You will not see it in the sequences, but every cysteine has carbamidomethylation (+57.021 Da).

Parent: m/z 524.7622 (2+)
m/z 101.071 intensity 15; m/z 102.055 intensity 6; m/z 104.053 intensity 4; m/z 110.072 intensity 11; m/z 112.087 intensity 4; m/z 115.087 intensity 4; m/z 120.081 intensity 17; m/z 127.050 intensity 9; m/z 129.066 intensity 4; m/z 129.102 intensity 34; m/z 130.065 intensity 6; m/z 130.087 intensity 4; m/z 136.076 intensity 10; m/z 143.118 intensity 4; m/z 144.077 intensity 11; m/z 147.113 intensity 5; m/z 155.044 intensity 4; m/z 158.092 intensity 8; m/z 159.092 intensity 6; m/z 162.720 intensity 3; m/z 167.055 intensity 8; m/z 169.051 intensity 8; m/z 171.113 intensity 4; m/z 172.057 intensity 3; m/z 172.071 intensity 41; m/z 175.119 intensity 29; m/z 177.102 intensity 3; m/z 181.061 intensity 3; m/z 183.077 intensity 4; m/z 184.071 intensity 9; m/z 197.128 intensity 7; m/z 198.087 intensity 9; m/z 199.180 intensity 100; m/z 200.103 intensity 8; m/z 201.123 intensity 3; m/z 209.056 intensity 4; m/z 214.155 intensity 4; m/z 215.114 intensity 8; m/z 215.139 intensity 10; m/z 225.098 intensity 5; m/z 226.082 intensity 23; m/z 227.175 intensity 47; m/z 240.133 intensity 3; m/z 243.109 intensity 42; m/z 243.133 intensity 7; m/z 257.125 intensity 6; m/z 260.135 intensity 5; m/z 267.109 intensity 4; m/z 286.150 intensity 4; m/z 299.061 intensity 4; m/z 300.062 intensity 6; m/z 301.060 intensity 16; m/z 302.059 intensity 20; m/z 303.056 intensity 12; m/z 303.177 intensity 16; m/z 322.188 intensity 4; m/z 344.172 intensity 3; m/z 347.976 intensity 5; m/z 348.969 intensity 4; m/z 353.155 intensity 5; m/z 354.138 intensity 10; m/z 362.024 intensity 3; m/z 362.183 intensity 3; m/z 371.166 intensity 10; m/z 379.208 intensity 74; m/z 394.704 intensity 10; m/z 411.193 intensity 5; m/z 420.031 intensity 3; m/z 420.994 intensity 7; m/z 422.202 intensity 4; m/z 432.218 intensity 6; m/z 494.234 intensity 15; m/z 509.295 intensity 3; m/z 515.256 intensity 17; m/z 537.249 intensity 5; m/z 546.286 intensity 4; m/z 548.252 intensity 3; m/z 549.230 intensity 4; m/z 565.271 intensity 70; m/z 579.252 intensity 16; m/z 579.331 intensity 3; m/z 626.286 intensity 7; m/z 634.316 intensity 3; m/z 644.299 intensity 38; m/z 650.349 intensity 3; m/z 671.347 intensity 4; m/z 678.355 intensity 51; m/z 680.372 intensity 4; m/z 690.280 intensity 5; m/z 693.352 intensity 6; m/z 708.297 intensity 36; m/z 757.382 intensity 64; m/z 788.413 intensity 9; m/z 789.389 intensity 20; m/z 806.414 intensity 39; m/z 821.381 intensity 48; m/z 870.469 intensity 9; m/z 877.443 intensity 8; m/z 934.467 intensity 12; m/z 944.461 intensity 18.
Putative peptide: NGAQIADGFR (firm, 99%)
Elemental formula: C44H69N15O15
Calculated monoisotopic mass: 1047.5098 Da
Observed mass: 1047.510 Da
Residues the ladder does not order: none
Marked peaks: 101.071 [imm. Q], 112.087 [imm. R-NH3], 120.081 [imm. F], 144.077 [a2], 155.044 [b2-NH3], 158.092 [y1-NH3], 172.071 [b2], 175.119 [y1], 215.114 [a3], 225.098 [b3-H2O], 226.082 [b3-NH3], 243.109 [b3], 257.125 [int GAQ], 322.188 [y2], 353.155 [b4-H2O], 354.138 [b4-NH3], 362.183 [y3-NH3], 371.166 [b4], 379.208 [y3], 394.704 [y7-H2O 2+], 494.234 [y4], 565.271 [y5], 678.355 [y6], 789.389 [y7-NH3], 806.414 [y7], 877.443 [y8], 934.467 [y9]

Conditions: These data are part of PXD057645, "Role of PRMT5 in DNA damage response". Organism of origin: Homo sapiens. The digestion used trypsin. MS instrument: Orbitrap Exploris 240 | fragmentation: HCD.